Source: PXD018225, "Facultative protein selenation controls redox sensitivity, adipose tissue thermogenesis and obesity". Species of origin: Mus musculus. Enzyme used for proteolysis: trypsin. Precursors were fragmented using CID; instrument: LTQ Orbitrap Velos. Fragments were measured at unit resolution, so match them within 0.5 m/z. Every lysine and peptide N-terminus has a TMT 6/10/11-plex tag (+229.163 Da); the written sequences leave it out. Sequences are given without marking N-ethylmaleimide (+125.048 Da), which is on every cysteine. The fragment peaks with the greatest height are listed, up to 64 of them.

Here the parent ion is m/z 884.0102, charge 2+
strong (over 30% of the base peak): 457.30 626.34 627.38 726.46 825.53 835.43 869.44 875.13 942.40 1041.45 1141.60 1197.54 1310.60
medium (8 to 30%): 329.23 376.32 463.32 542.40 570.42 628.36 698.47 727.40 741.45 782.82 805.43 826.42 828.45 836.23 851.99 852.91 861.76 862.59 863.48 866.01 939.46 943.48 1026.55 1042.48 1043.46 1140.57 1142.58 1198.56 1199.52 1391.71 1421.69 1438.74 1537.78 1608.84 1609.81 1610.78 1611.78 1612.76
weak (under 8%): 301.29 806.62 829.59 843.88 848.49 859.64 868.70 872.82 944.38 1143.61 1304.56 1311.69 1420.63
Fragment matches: a1+ at 301.29, b1+ at 329.23, y1+ at 376.32, b2+ at 457.30, y2+ at 463.32, a3+ at 542.40, b3+ at 570.42, y3+ at 626.34, a5+ at 698.47, b5+ at 726.46, b5+ isotope at 727.40, y4+ at 741.45, b6+ at 825.53, b6+ isotope at 826.42, y5+ at 828.45, y5+ isotope at 829.59, precursor-H2O++ at 875.13, b8+ at 939.46, y7+ at 942.40, y7+ isotope at 943.48, b9+ at 1026.55, y8+ at 1041.45, y8+ isotope at 1042.48, y9+ at 1140.57, b10+ at 1141.60, b10+ isotope at 1142.58, y10+ at 1197.54, y10+ isotope at 1198.56, b11+ at 1304.56, y11+ at 1310.60, y11+ isotope at 1311.69, b12+ at 1391.71, y12-H2O+ at 1420.63, y12-NH3+ at 1421.69, y12+ at 1438.74
Interpretation: VQIGVVGGSDYSK
Conf.: very strong
Other contenders: none
Chemical formula: C73[13C]8H133N17[15N]2O24
Theoretical neutral mass: 1765.9980 Da
Precursor mass error: +4.4 ppm
Explained intensity: 67%
Bond coverage: 11 of 12
Source protein: Phosphomannomutase 1 (Pmm1, O35621)
Protein positions: 46-58
Taxon: Mus musculus
Neutral mass: 1766.006 Da